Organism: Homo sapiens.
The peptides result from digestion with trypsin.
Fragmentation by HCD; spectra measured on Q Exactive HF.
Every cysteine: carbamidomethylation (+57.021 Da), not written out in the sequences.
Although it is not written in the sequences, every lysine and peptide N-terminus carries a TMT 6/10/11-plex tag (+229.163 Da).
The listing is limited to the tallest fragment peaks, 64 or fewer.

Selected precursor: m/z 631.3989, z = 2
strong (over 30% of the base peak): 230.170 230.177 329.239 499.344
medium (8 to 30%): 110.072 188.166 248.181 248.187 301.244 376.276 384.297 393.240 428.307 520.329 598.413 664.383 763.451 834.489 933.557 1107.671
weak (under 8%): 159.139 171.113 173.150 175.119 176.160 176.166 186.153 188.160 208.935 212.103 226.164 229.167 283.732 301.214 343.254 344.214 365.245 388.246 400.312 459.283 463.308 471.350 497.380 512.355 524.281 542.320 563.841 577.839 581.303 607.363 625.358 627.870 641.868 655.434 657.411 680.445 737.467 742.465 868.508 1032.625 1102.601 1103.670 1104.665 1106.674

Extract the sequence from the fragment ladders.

The neutral mass is 1260.783 Da for the 2+ precursor at m/z 631.3989.

Stepping through the y ions from the C-terminus, beginning from water plus a proton (19.018):
y1 376.276: +357.258 = K(+229.16)
y2 463.308: +87.032 = S
y3 520.329: +57.021 = G
y4 607.363: +87.034 = S
y5 664.383: +57.020 = G
y6 763.451: +99.068 = V
y7 834.489: +71.038 = A
y8 933.557: +99.068 = V
From the last y ion to the intact peptide (MH+): 328.23 = V with the terminal +229.16

b ions: N-terminus first, starting mass one proton (1.007):
b1 329.239: +328.232 = V with the terminal +229.16
b2 428.307: +99.068 = V
b3 499.344: +71.037 = A
b4 598.413: +99.069 = V
b5 655.434: +57.021 = G
b6 742.465: +87.031 = S
Remainder from the last b ion to MH+ minus water: 501.31 = a stretch of undetermined residues

The assignment is VVAVGSGSK, and calculation gives its mass as 1260.781 Da.

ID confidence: 0.99
Identified fragments: {"230.170": "cleaved tag", "329.239": "b1", "499.344": "b3", "428.307": "b2", "664.383": "y5", "301.244": "a1", "834.489": "y7", "933.557": "y8", "376.276": "y1", "763.451": "y6", "598.413": "b4", "520.329": "y3", "607.363": "y4", "463.308": "y2", "400.312": "a2", "655.434": "b5", "471.350": "a3", "742.465": "b6", "868.508": "b8-H2O"}